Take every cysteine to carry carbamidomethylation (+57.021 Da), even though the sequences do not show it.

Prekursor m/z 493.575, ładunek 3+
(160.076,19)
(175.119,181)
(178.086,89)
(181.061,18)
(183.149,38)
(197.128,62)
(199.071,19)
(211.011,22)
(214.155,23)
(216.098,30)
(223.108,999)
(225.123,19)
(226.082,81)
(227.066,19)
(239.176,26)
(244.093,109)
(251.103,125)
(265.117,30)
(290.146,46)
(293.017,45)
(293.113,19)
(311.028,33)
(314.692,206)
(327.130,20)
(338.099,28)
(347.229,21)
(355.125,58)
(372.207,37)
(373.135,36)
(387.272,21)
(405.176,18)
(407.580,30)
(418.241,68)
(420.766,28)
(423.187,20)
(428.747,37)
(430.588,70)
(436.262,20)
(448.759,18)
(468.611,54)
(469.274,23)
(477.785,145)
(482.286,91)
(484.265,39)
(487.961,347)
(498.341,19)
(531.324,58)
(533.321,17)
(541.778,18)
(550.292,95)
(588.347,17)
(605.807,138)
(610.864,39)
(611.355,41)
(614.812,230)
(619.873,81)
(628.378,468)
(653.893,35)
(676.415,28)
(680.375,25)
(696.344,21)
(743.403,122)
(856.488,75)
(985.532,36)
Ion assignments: 175.119 is y1+, 290.146 is y2+, 418.241 is y3+, 531.324 is y4+, 628.378 is y5+, 314.692 is y5++, 743.403 is y6+, 372.207 is y6++, 856.488 is y7+, 428.747 is y7++, 985.532 is y8+, 550.292 is y9++, 614.812 is y10++, 696.344 is y11++, 251.103 is b2+, 611.355 is y5-NH3+, 484.265 is y8-H2O++, 541.778 is y9-NH3++, 605.807 is y10-H2O++, 223.108 is a2+, 216.098 is internal EN-CO, 226.082 is internal EN-H2O, 244.093 is internal EN, 265.117 is internal YE-CO, 293.113 is internal YE, 355.125 is internal ENE-H2O, 373.135 is internal ENE
Top hit: SYENELDPLKN[Deamidated]R
ID confidence: firm
Alternatives: n/a
Elemental formula: C63H99N17O24
Calculated monoisotopic mass: 1477.7049 Da
Intensity explained: 67%
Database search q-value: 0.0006
Source protein: DNA repair protein RAD50 (RAD50, Q92878)
Organism: Homo sapiens
Neutral mass: 1477.703 Da
Stretches of unproven order: none

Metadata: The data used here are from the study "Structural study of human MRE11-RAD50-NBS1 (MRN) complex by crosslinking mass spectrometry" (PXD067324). The sample derives from Homo sapiens. Sample conditions: material: purified recombinant MRN complex with ATM and DNA; strain: Expi293F (expression host); treatment: BS3 crosslinking with 80 bp dsDNA, ATP and ATM; extract: in-gel trypsin digest. Proteins were subjected to digestion with trypsin. What were the spectra measured on? Orbitrap Exploris 480. These are deconvoluted peaks, so an ion of higher charge, the precursor included, can appear at its 1+ m/z.